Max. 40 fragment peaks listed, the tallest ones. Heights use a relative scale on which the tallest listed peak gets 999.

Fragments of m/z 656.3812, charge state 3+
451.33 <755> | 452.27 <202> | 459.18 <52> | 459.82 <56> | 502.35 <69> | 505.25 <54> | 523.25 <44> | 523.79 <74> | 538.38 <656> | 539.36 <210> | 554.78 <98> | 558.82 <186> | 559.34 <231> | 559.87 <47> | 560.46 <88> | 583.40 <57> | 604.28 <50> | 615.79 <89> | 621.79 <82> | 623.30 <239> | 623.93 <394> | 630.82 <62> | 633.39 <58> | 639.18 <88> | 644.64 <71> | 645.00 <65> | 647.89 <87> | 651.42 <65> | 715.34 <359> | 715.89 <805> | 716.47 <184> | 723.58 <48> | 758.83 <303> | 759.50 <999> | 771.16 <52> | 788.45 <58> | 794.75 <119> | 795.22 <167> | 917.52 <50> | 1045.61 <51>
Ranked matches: {"(tmtpro)-LAAVEEQAEALSK(tmtpro)": "very strong, 99%"}
PTMs: a TMTpro tag on the N-terminus and a TMTpro tag on K13 | Precursor neutral mass: 1966.122 Da
Peak assignments:
451.33,y1
452.27,y1 13C
459.18,b6^2
523.25,b7^2
538.38,y2
539.36,y2 13C
558.82,b8^2
623.30,b9^2
633.39,y3-H2O
651.42,y3
715.89,b11^2
758.83,b12^2
788.45,b5
917.52,b6
1045.61,b7

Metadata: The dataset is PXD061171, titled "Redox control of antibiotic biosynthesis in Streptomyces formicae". Origin (species): Streptomyces formicae. The study examines how the formicamycin biosynthetic gene cluster in Streptomyces formicae is regulated by its pathway-specific regulators, including the redox-sensitive MarR-family repressor ForJ. Whole-cell proteomics compared wild type with a forJ deletion mutant grown on solid medium, using TMT16plex multiplexing with high-pH reversed-phase fractionation. Conditions of this sample: material: whole-cell biomass; medium: SFM agar; time: 5 days growth. Proteins were proteolysed with trypsin. These are CID spectra acquired on Orbitrap Eclipse. Low-resolution MS/MS; allow 0.5 m/z on fragment masses.